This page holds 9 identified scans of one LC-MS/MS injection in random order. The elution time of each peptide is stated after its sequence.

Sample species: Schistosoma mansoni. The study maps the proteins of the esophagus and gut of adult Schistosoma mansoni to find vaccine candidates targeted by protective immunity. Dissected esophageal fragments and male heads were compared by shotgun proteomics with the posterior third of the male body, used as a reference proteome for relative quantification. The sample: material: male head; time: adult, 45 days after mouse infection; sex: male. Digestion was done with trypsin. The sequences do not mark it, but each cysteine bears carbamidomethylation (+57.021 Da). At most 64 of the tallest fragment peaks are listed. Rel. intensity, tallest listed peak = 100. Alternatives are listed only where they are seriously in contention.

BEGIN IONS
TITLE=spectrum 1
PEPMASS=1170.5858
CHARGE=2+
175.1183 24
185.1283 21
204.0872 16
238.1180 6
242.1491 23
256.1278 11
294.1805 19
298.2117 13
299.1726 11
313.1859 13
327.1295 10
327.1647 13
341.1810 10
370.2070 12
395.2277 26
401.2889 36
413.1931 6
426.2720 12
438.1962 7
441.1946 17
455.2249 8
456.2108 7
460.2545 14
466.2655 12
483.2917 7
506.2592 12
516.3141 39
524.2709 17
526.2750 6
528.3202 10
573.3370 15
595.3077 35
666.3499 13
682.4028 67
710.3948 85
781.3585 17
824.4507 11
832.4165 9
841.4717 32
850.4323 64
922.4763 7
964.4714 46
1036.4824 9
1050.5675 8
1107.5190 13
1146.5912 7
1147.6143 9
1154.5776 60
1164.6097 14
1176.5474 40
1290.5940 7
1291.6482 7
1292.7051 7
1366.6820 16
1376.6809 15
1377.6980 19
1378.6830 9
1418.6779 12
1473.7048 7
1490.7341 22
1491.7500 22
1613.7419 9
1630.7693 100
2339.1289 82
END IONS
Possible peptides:
  LALQFHPDKNPDNPSAAETFK: 99%
Fragment ions: 294.1805 is y2; 395.2277 is y3; 524.2709 is y4; 595.3077 is y5; 666.3499 is y6; 850.4323 is y8; 964.4714 is y9; 1176.5474 is y11; 1290.5940 is y12; 1418.6779 is y13; 1630.7693 is y15; 185.1283 is b2; 298.2117 is b3; 426.2720 is b4; 573.3370 is b5; 710.3948 is b6; 922.4763 is b8; 1050.5675 is b9; 1164.6097 is b10; 1376.6809 is b12; 1490.7341 is b13; 506.2592 is y4-H2O; 832.4165 is y8-H2O; 1613.7419 is y15-NH3; 1146.5912 is b10-H2O; 1473.7048 is b13-NH3; 682.4028 is a6; 238.1180 is internal-PSA-H2O; 242.1491 is internal-LQ; 256.1278 is internal-PSA; 313.1859 is internal-ALQ; 327.1295 is internal-NPD; 327.1647 is internal-PSAA; 341.1810 is internal-PDK; 413.1931 is internal-QFH; 455.2249 is internal-PDKN; 456.2108 is internal-PSAAE; 460.2545 is internal-ALQF; 526.2750 is internal-LQFH; 1491.7500 is b13 isotope
RT: 87.2 min

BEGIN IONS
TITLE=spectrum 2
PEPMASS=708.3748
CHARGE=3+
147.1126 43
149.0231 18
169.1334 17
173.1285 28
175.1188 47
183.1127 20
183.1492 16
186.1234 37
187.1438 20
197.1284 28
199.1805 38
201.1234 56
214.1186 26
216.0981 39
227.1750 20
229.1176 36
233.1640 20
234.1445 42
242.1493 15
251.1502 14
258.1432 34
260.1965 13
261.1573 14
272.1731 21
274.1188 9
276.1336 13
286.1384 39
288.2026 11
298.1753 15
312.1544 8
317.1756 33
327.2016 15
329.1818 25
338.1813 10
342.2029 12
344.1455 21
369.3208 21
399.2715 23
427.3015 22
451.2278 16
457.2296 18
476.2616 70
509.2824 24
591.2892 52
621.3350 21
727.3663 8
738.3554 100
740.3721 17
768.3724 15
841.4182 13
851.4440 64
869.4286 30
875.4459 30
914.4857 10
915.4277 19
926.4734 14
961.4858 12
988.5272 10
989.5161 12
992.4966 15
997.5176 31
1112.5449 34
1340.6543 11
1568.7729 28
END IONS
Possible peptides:
  LSQLLDLDIDKTEEYLSK: 99%
Fragment ions: 147.1126 is y1; 234.1445 is y2; 768.3724 is y6; 869.4286 is y7; 997.5176 is y8; 1112.5449 is y9; 1340.6543 is y11; 727.3663 is y12++; 1568.7729 is y13; 201.1234 is b2; 329.1818 is b3; 183.1127 is b2-H2O; 312.1544 is b3-NH3; 173.1285 is a2; 342.2029 is internal-LLD; 344.1455 is internal-DLD; 457.2296 is internal-LDLD
RT: 152.7 min

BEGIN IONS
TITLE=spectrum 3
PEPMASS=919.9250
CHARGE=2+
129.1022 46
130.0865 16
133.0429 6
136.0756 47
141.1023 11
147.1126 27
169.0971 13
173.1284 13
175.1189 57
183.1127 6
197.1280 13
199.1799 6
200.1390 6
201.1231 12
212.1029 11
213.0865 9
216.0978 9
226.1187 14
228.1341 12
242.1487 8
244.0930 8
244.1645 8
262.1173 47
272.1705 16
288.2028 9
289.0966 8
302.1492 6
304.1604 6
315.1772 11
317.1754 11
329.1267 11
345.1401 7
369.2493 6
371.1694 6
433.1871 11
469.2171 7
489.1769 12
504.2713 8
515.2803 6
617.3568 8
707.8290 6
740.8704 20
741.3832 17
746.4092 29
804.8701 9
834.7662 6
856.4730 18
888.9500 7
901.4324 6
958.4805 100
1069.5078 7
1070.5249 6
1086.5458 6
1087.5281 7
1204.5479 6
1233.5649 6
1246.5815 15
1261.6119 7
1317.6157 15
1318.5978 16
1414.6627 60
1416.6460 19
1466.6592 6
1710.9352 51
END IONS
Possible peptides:
  FNYPACQPDELSIER: 99%
Fragment ions: 175.1189 is y1; 304.1604 is y2; 504.2713 is y4; 617.3568 is y5; 746.4092 is y6; 958.4805 is y8; 1086.5458 is y9; 1246.5815 is y10; 1317.6157 is y11; 1414.6627 is y12; 707.8290 is y12++; 262.1173 is b2; 1069.5078 is y9-NH3; 141.1023 is internal-PA-CO; 169.0971 is internal-PA; 173.1284 is internal-LS-CO; 183.1127 is internal-LS-H2O; 201.1231 is internal-LS; 213.0865 is internal-PD; 226.1187 is internal-QP; 289.0966 is internal-CQ; 329.1267 is internal-PAC; 133.0429 is imm C(cam); 136.0756 is imm Y
RT: 106.9 min

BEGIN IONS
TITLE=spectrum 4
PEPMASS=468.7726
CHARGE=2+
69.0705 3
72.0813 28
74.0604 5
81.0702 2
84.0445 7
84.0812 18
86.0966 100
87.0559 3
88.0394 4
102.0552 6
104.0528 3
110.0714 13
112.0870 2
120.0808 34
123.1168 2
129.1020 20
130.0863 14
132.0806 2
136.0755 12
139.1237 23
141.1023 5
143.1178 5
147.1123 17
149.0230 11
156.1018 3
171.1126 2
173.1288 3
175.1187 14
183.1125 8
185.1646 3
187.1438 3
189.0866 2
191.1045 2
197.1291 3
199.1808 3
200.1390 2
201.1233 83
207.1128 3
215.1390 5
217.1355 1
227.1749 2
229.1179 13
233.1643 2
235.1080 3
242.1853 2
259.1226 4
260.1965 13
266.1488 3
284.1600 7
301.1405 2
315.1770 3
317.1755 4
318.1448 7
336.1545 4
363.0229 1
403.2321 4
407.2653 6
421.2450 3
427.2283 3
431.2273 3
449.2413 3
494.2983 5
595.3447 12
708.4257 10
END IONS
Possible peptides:
  DLLTSFLK: 90%
Fragment ions: 147.1123 is y1; 260.1965 is y2; 407.2653 is y3; 494.2983 is y4; 595.3447 is y5; 708.4257 is y6; 229.1179 is b2; 129.1020 is y1-H2O; 130.0863 is y1-NH3; 242.1853 is y2-H2O; 88.0394 is a1; 201.1233 is a2; 187.1438 is internal-LT-CO; 189.0866 is internal-TS; 197.1291 is internal-LT-H2O; 199.1808 is internal-LL-CO; 207.1128 is internal-SF-CO; 215.1390 is internal-LT; 227.1749 is internal-LL; 235.1080 is internal-SF; 318.1448 is internal-TSF-H2O; 336.1545 is internal-TSF; 449.2413 is internal-LTSF; 74.0604 is imm T; 84.0812 is imm K-NH3; 86.0966 is imm L/I; 120.0808 is imm F
RT: 149.2 min

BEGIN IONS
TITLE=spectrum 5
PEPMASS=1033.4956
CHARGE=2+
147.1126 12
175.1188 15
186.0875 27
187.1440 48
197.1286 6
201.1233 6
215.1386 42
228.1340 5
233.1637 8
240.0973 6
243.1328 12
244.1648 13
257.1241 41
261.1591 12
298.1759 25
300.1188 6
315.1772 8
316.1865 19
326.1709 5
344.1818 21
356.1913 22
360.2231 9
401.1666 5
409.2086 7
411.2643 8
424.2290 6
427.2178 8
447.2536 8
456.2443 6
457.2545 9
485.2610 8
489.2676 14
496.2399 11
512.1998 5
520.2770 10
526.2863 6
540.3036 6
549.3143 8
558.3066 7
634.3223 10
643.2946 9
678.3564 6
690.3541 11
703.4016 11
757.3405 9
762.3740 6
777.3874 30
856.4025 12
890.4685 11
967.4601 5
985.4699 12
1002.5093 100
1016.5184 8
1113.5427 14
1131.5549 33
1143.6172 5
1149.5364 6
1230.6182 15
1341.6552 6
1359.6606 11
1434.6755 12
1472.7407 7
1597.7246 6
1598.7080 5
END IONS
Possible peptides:
  NAAVIYDGLYSHQNPFEK: 90%
Fragment ions: 147.1126 is y1; 520.2770 is y4; 634.3223 is y5; 762.3740 is y6; 1149.5364 is y9; 1434.6755 is y12; 1597.7246 is y13; 186.0875 is b2; 257.1241 is b3; 356.1913 is b4; 967.4601 is y17-H2O++; 240.0973 is b3-NH3
RT: 113.1 min

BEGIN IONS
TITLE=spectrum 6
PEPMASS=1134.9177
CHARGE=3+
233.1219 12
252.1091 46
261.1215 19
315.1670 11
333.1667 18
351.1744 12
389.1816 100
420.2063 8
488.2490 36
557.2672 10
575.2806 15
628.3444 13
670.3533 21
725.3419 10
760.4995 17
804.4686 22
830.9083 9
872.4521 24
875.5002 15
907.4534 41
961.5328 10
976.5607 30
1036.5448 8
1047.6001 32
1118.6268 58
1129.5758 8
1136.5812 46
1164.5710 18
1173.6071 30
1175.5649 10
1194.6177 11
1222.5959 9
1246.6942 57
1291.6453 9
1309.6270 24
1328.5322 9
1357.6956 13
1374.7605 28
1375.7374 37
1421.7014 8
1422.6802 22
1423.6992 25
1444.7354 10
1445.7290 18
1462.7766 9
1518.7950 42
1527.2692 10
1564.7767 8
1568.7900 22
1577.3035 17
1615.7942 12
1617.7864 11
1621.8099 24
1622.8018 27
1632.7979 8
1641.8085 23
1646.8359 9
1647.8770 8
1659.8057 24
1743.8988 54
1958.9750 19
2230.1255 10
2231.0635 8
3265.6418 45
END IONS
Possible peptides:
  HNVNLLNRPDGVDNTPGAGSGAGAAATAAAQLFVR: 99%
Fragment ions: 804.4686 is y7; 875.5002 is y8; 976.5607 is y9; 1047.6001 is y10; 1118.6268 is y11; 1246.6942 is y13; 1374.7605 is y15; 1518.7950 is y17; 1646.8359 is y19; 1743.8988 is y20; 872.4521 is y20++; 1958.9750 is y22; 2230.1255 is y25; 3265.6418 is y34; 252.1091 is b2; 351.1744 is b3; 961.5328 is b8; 1173.6071 is b10; 1444.7354 is b13; 1659.8057 is b15; 907.4534 is b17++; 1357.6956 is y15-NH3; 1164.5710 is y26-NH3++; 333.1667 is b3-H2O; 1641.8085 is b15-H2O; 1291.6453 is b28-NH3++; 315.1670 is internal-AAAT
RT: 140.7 min

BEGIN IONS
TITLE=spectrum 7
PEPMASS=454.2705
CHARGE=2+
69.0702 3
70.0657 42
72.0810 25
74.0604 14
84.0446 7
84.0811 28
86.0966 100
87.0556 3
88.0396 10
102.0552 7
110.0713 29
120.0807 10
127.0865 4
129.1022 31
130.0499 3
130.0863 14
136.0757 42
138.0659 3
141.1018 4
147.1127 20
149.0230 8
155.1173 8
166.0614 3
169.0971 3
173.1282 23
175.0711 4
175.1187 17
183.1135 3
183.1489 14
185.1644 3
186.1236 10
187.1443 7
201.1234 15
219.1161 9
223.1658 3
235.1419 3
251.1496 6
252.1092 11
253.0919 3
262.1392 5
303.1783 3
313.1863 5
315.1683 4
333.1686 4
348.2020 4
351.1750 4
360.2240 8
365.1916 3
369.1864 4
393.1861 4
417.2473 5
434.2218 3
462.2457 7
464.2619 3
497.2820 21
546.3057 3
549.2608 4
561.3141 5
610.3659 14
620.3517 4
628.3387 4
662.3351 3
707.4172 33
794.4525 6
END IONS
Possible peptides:
  ISPLHNVK: 99%
Fragment ions: 147.1127 is y1; 360.2240 is y3; 497.2820 is y4; 610.3659 is y5; 707.4172 is y6; 794.4525 is y7; 201.1234 is b2; 129.1022 is y1-H2O; 130.0863 is y1-NH3; 183.1135 is b2-H2O; 173.1282 is a2; 251.1496 is internal-LH; 252.1092 is internal-HN; 348.2020 is internal-PLH; 351.1750 is internal-HNV; 365.1916 is internal-LHN; 462.2457 is internal-PLHN; 464.2619 is internal-LHNV; 561.3141 is internal-PLHNV; 70.0657 is imm P; 72.0810 is imm V; 84.0811 is imm K-NH3; 86.0966 is imm L/I; 87.0556 is imm N; 110.0713 is imm H
RT: 18.0 min

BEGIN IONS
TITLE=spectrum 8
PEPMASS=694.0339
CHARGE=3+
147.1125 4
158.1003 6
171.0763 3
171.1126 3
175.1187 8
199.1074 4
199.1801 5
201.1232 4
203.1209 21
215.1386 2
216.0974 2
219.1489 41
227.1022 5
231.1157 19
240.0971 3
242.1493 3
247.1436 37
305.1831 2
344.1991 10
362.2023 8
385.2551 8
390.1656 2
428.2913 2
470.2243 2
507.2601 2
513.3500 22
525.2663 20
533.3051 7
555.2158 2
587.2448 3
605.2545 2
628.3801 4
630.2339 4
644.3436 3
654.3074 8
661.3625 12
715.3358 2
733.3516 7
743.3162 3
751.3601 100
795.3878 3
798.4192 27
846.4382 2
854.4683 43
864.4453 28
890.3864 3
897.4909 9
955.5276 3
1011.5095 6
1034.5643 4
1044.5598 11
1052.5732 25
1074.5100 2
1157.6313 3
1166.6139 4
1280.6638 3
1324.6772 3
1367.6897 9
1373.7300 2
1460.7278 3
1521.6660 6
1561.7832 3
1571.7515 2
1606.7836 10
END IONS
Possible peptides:
  MVLIQQSNNPTPEDKPLR: 99%
Fragment ions: 175.1187 is y1; 385.2551 is y3; 513.3500 is y4; 628.3801 is y5; 854.4683 is y7; 955.5276 is y8; 1052.5732 is y9; 1166.6139 is y10; 1280.6638 is y11; 1367.6897 is y12; 231.1157 is b2; 344.1991 is b3; 1034.5643 is y9-H2O; 1606.7836 is y14-NH3; 203.1209 is a2; 470.2243 is internal-PEDK
RT: 74.5 min

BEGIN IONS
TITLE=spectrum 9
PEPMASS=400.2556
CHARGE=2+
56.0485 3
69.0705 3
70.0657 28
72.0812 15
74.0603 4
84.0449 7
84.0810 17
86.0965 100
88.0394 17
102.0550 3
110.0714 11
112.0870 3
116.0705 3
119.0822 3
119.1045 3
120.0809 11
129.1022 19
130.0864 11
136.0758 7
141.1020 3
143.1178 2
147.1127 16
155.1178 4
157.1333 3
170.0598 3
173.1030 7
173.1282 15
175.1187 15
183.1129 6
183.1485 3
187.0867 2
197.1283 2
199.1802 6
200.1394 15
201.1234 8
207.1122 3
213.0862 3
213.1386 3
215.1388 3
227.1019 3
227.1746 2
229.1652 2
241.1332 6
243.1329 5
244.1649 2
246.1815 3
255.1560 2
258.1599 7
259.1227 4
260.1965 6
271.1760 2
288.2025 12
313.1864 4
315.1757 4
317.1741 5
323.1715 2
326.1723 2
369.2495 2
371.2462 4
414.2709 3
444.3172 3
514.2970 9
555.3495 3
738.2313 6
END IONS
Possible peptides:
  NLQALLK: 85%
  none of these: 15%
Fragment ions: 147.1127 is y1; 260.1965 is y2; 444.3172 is y4; 129.1022 is y1-H2O; 130.0864 is y1-NH3; 555.3495 is y5-NH3; 200.1394 is a2; 313.1864 is internal-LQA; 84.0449 is imm Q-NH3; 84.0810 is imm K-NH3; 86.0965 is imm L/I
RT: 61.4 min